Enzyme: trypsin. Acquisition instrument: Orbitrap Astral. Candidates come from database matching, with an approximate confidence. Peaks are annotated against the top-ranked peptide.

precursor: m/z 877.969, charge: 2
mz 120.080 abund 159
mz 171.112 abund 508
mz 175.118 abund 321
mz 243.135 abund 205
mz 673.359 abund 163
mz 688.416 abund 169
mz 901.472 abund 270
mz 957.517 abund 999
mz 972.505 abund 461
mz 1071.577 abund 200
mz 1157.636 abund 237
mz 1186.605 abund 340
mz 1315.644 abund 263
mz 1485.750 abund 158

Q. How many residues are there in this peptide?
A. Residue count: 17.

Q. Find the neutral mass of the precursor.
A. 1753.923 Da. Working: subtract the proton mass 1.00728 from the m/z, then multiply by 2.

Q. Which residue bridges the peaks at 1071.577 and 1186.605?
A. The gap comes to 115.028. The residue that fits is aspartate (D), residue mass 115.027.

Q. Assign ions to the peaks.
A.
ion	m/z
y1 +R	175.118
y6	673.359
y8 +DL	901.472
y9 +A	972.505
y10 +V	1071.577
y11 +D	1186.605
y12 +E	1315.644
y14 +GL	1485.750
b2 +VA	171.112
int. LE	243.135

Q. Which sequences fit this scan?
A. VAVGLEDVADLQADLAR
Reliability: confident

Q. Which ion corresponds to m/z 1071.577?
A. At m/z 1071.577 the ion is y10, which denotes the last 10 residues (VADLQADLAR), charge 1+.

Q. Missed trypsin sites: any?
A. None present.